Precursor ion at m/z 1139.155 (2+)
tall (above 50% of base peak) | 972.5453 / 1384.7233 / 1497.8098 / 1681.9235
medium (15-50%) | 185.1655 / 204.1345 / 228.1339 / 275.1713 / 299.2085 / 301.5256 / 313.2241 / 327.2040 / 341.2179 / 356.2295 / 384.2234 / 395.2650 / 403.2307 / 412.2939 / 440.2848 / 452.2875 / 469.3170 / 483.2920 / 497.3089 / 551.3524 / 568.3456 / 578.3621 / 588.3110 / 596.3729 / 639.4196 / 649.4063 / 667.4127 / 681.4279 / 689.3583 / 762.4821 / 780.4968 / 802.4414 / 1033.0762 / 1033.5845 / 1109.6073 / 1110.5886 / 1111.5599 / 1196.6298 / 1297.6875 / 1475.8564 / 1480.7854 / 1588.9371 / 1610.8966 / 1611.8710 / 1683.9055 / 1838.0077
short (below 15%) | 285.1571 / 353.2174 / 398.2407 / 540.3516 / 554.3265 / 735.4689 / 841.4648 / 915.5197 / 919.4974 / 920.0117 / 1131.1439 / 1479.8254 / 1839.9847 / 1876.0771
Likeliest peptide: VLGGLGVAIISTSHGLLTGQQAGK
Confidence: secure, 99%
Formula: C100H173N29O31 | Measured neutral mass: 2276.295 Da | Order not shown by the fragments: V1-L2, G19-Q20, G23-K24
Assignments:
ion	m/z
y14+	1384.7233
y15+	1497.8098
y17+	1681.9235
y10+	972.5453
y16+	1610.8966
y6+	588.3110
y8+	802.4414
b6+	497.3089
y7+	689.3583
b7+	596.3729
b8+	667.4127
y11+	1109.6073
b4+	327.2040
int(LGGL)	341.2179
int(LGG)	228.1339
b8-H2O+	649.4063
y3+	275.1713
y22++ M+1	1033.5845
b9+	780.4968
y13+	1297.6875
y12+	1196.6298
y19+	1838.0077
a2+	185.1655
y15-NH3+	1480.7854
b17+	1588.9371
a5+	412.2939
a8+	639.4196
b7-H2O+	578.3621
b5+	440.2848
y4+	403.2307
y22++	1033.0762
b9-H2O+	762.4821
b16+	1475.8564
y2+	204.1345
a4+	299.2085
y17++	841.4648
y9+	915.5197
int(GGLG)	285.1571

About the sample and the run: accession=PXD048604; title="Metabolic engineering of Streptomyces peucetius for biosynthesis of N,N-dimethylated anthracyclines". Organism(s): Streptomyces peucetius subsp. caesius. Enzymatic digestion was performed using trypsin. Setup: Q Exactive HF, HCD.